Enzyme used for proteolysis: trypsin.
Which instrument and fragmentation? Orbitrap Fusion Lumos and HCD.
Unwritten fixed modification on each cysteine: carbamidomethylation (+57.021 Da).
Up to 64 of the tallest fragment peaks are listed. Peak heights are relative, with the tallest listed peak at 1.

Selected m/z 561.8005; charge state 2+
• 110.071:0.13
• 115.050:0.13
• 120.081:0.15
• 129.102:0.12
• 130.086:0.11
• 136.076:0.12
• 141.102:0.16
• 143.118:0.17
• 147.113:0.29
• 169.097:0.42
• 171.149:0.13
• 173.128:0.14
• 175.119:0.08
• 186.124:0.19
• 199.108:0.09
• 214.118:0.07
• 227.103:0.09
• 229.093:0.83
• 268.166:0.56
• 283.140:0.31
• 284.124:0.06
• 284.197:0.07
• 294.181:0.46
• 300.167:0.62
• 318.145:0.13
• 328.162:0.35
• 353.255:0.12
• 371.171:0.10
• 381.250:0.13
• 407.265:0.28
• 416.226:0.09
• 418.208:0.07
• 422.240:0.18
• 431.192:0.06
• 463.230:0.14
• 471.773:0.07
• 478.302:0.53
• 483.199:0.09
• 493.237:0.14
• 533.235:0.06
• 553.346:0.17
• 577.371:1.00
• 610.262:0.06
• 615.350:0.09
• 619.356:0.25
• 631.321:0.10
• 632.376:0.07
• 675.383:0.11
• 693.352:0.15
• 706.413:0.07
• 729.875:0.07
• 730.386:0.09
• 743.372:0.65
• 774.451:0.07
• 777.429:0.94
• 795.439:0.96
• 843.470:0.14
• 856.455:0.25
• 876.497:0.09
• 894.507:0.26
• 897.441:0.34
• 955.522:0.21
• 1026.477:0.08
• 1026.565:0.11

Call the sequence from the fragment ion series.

Precursor at m/z 561.8005 and 2+, hence neutral mass 1121.586 Da.

For the y series, read from the C-terminus and start from water plus a proton (19.018):
y1 147.113: +128.095 = K
y2 294.181: +147.068 = F
y3 407.265: +113.084 = L/I
y4 478.302: +71.037 = A
y5 577.371: +99.069 = V
y? 795.439: +218.068 = possibly A + M(+15.99), or M + S
y? 894.507: +99.068 = V
From the last y ion to the intact peptide (MH+): 228.09 = possibly M + P, or N + N

b ions read from the N-terminal end; the starting point is a proton (1.007):
b? 115.050: +114.043 = a gap consistent with N, or G + G
b? 229.093: +114.043 = N
b? 328.162: +99.069 = V

Together the steps give (114.043 Da)NV(218.068 Da)VALFK, with each open stretch written as its mass. L = Leu or Ile.

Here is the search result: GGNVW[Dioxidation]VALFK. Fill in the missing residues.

114.043 Da is GG, whose residues add up to 114.043.
218.068 Da is W[Dioxidation], whose residues add up to 218.069.
Whole peptide: calculated 1121.587 Da, measured 1121.586.

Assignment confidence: 0.90
Peaks accounted for: 115.050 -> b2, 120.081 -> Imm-F, 129.102 -> y1-H2O, 130.086 -> y1-NH3, 147.113 -> y1, 229.093 -> b3, 284.197 -> VAL internal, 294.181 -> y2, 300.167 -> a4, 328.162 -> b4, 407.265 -> y3, 478.302 -> y4, 577.371 -> y5, 795.439 -> y6, 894.507 -> y7